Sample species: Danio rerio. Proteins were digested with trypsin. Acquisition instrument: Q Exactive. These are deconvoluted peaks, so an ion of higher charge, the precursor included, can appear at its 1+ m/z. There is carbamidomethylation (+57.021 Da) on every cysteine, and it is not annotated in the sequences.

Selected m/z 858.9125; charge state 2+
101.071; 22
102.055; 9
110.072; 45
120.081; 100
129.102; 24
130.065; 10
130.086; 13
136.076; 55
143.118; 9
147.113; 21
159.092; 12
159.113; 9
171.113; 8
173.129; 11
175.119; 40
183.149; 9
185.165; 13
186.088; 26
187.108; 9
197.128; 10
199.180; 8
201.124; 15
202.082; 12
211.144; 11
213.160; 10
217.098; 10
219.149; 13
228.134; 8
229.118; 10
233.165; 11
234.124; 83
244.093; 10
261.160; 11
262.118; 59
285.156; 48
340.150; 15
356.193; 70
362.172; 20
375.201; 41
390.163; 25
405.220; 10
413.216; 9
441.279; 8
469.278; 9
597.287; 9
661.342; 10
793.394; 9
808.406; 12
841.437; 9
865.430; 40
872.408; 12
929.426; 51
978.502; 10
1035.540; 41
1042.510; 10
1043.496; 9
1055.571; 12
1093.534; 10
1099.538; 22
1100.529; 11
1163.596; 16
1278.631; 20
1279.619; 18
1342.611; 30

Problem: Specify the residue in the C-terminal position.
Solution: Arginine, symbol R.

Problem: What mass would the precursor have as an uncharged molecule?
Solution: 1715.810 Da [(m/z − 1.00728) × 2].

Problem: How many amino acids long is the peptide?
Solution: Residues: 14.

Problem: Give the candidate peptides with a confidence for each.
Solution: NFLDQGLGFQQFM[+15.9949]R - secure

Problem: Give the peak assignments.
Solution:
- immonium Q, 101.07
- immonium F, 120.08
- y1, 175.12
- internal GLG, 228.13
- a2, 234.12
- b2, 262.12
- internal QGLG, 356.19
- b3, 375.20
- y4, 597.29
- y5-CH4SO, 661.34
- y6-CH4SO, 808.41
- y7-CH4SO, 865.43
- y6, 872.41
- y7, 929.43
- y9-CH4SO, 1035.54
- y8, 1042.51
- y9, 1099.54
- y10-CH4SO, 1163.60
- y11, 1342.61

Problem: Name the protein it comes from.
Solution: Spectrin beta chain (sptb, A0A8M2B5B6), residues 1295 to 1308.

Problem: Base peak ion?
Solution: m/z: 120.081 | Ion: immonium F | Description: the immonium ion of phenylalanine